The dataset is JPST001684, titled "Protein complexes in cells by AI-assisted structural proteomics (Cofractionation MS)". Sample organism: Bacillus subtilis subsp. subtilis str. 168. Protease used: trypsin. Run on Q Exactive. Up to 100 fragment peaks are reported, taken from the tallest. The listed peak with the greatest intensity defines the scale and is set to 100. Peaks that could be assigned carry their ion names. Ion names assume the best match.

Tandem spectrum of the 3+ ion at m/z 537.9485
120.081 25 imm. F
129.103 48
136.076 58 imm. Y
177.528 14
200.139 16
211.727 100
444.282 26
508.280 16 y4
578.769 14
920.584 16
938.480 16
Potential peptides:
* KPM[Oxidation]SAPFSNKYGLR, probability 0.60
* something unlisted, probability 0.40
Measured neutral mass: 1610.824 Da